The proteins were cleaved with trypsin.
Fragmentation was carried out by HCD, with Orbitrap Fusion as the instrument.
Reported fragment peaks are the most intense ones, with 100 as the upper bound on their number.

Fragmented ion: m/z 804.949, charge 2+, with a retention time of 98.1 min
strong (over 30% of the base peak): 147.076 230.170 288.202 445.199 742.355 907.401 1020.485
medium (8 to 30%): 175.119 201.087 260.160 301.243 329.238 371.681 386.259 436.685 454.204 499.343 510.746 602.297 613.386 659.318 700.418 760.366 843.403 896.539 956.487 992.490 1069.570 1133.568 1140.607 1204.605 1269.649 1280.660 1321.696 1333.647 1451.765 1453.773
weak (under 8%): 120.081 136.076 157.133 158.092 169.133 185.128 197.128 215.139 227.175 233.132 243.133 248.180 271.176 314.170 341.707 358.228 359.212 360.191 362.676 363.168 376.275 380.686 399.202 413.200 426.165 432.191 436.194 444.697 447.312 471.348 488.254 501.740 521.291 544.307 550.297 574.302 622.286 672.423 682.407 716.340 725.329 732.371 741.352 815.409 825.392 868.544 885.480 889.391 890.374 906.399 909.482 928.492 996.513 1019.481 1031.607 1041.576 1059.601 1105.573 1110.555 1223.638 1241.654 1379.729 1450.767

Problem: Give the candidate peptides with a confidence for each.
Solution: (+229.16)-VGINSPVYFDLR
Reliability: almost certain

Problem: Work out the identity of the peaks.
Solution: 120.081 [imm(F)] | 136.076 [imm(Y)] | 158.092 [y1-17] | 175.119 [y1] | 230.170 [intact tag] | 271.176 [y2-17] | 288.202 [y2] | 301.243 [a1] | 329.238 [b1] | 360.191 [int PVY] | 386.259 [b2] | 426.165 [int YFD] | 471.348 [a3] | 499.343 [b3] | 550.297 [y4] | 613.386 [b4] | 622.286 [int PVYFD] | 672.423 [a5] | 682.407 [b5-18] | 700.418 [b5] | 868.544 [a7] | 896.539 [b7] | 909.482 [y7] | 996.513 [y8] | 1031.607 [a8] | 1059.601 [b8] | 1110.555 [y9] | 1223.638 [y10] | 1280.660 [y11] | 1321.696 [b10]

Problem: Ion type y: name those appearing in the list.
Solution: y1, y2, y4, y7, y8, y9, y10 and y11.